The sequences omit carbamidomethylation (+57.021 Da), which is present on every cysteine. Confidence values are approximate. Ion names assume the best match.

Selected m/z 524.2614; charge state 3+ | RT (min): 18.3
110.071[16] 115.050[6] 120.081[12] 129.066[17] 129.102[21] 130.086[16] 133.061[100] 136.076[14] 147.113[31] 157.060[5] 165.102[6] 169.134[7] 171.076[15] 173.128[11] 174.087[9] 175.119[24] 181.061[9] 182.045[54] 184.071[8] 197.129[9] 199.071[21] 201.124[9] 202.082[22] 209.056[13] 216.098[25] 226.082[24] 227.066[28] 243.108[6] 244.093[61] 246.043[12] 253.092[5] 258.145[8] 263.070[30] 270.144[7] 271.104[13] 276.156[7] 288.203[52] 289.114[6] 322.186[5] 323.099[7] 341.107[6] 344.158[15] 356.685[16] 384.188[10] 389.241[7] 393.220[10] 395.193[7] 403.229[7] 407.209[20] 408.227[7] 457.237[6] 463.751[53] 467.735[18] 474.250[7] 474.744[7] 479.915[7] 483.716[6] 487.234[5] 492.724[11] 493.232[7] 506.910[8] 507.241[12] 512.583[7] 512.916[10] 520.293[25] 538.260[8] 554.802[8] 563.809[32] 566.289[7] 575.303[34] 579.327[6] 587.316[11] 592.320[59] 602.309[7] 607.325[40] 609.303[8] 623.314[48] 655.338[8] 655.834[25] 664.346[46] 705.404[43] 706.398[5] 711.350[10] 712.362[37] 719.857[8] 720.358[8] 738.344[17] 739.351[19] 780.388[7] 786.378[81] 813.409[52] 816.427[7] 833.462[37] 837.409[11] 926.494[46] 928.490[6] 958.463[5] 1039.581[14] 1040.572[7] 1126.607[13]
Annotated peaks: {"b2": 244.093, "y8(2+)": 463.751, "y7": 813.409, "y8": 926.494, "y12(2+)": 664.346, "y11(2+)": 607.325, "y6": 712.362, "y5": 575.303, "y10(2+)": 563.809, "y1": 147.113, "b2-NH3": 227.066, "a2": 216.098, "y9(2+)": 520.293, "y12-NH3(2+)": 655.834, "b2-H2O": 226.082, "y1-H2O": 129.102, "y7(2+)": 407.209, "y6(2+)": 356.685, "y1-NH3": 130.086, "immonium H": 110.071, "y9": 1039.581, "y10": 1126.607, "NSS-H2O internal": 271.104, "y13-NH3(2+) iso1": 720.358, "y13-NH3(2+)": 719.857, "y10-H2O(2+)": 554.802, "y12-H2O(2+)": 655.338, "y2-H2O": 258.145, "y2": 276.156, "y3": 389.241, "b3-NH3": 341.107, "NSS internal": 289.114}
Hits:
1) DQNSSILTHGELEK: near certain, 99%
Modifications: none | Precursor mass error: -0.7 ppm | Share of listed intensity explained: 41% | Backbone bonds with an ion: 11 of 13 | Protein match: Myosin-9 (LOC118288546, A0A8D2ZMV8) | Organism: Scophthalmus maximus

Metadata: The sample was prepared from Scophthalmus maximus. Experimental condition: material: liver lipid droplets; time: 48 hours post-injection; treatment: PBS injection (control). The digestion used trypsin. Fragmentation was carried out by HCD, with Q Exactive HF as the instrument.